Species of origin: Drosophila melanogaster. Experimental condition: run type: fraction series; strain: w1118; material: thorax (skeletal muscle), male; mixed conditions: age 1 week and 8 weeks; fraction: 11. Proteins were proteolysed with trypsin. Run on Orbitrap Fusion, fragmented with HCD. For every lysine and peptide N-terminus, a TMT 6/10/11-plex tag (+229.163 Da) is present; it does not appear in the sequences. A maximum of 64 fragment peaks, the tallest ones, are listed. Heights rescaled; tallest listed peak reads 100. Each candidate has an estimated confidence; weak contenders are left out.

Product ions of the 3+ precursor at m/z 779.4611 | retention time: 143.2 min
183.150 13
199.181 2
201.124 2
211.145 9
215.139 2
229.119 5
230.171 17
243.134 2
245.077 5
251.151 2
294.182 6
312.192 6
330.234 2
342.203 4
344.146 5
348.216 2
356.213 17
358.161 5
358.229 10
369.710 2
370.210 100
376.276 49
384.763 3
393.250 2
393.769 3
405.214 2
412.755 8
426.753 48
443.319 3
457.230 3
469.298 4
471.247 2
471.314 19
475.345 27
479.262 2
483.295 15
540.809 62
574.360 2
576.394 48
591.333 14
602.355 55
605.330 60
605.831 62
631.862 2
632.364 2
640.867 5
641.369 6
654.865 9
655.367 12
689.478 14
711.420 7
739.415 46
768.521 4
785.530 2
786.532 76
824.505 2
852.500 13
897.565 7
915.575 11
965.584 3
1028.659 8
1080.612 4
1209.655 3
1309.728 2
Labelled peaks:
y_1+: 376.276
y_2+: 475.345
y_3+: 576.394
y_4+: 689.478
y_5+: 786.532
y_5++: 393.769
y_6+: 915.575
y_7+: 1028.659
b_1+: 358.229
b_2+: 471.314
b_3+: 602.355
b_4+: 739.415
b_4++: 370.210
b_5+: 852.500
b_5++: 426.753
b_6+: 965.584
b_6++: 483.295
b_7+: 1080.612
b_7++: 540.809
b_8+: 1209.655
b_8++: 605.330
b_9++: 654.865
y_5-H2O+: 768.521
y_5-H2O++: 384.763
y_6-H2O+: 897.565
a_1+: 330.234
a_2+: 443.319
a_3+: 574.360
a_4+: 711.420
a_5+: 824.505
internal PL-CO: 183.150
internal TV: 201.124
internal PL: 211.145
internal LT: 215.139
internal ID: 229.119
internal LE: 243.134
internal DE: 245.077
internal HI: 251.151
internal PLT-H2O: 294.182
internal PLT: 312.192
internal IID: 342.203
internal DEV: 344.146
internal IDE: 358.161
internal IDEV: 457.230
internal IIDE: 471.247
internal HIID: 479.262
tag ion: 230.171
b_8++ M+1: 605.831
b_9++ M+1: 655.367
Proposed peptide: QIMHIIDEVLEPLTVK (confident, 99%)
PTMs: only the fixed ones | Molecular formula: C101[13C]8H184N22[15N]2O29S | Theoretical neutral mass: 2335.3591 Da | Intensity explained: 92% | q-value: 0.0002 | Protein: Fasciclin-1 (Fas1, P10674) | Location: 135-150 | Species: Drosophila melanogaster | Precursor neutral mass: 2335.361 Da | Stretches of unproven order: none